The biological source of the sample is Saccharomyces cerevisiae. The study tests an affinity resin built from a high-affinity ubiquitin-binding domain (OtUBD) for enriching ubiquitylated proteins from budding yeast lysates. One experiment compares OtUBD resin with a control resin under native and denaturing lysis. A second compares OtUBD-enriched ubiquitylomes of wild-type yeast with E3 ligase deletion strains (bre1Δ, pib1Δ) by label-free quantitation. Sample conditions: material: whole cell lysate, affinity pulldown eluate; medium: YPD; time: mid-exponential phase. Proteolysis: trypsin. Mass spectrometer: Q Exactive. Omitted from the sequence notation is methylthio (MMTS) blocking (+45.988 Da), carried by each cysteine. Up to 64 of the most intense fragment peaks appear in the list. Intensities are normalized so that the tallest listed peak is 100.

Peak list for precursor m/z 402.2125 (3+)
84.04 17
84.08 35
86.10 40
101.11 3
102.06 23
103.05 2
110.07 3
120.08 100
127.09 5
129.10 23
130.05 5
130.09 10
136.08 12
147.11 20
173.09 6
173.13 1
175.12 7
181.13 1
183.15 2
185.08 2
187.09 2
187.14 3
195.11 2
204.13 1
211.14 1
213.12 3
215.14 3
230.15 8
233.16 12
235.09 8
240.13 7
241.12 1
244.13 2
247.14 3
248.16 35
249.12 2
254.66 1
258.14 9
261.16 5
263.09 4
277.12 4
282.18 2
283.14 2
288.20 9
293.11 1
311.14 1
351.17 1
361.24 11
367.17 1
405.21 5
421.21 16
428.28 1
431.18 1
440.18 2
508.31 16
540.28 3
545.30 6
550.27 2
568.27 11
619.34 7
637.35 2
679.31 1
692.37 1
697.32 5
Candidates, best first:
* KEYFEFITK (confidence 99%)
Modified residues: none
Bonds covered: 7 of 8
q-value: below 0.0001
Protein: Intracellular protein transport protein USO1 (USO1, P25386)
Residues: 643-651
Taxon: Saccharomyces cerevisiae
Assigned peaks: y1 147.11; y2 248.16; y3 361.24; y3(2+) 181.13; y4 508.31; y4(2+) 254.66; y5 637.35; b2 258.14; b3 421.21; b4 568.27; b5 697.32; y1-H2O 129.10; y1-NH3 130.09; y5-H2O 619.34; b2-H2O 240.13; b2-NH3 241.12; b4-H2O 550.27; b5-H2O 679.31; a1 101.11; a2 230.15; a4 540.28; int. IT-CO 187.14; int. IT 215.14; int. FI-CO 233.16; int. FE-CO 249.12; int. FI 261.16; int. FE 277.12; int. YF-CO 283.14; int. EY 293.11; int. YF 311.14; int. EYF 440.18; Imm-E-H2O 84.04; Imm-K-NH3 84.08; Imm-L/I 86.10; Imm-E 102.06; Imm-F 120.08; Imm-Y 136.08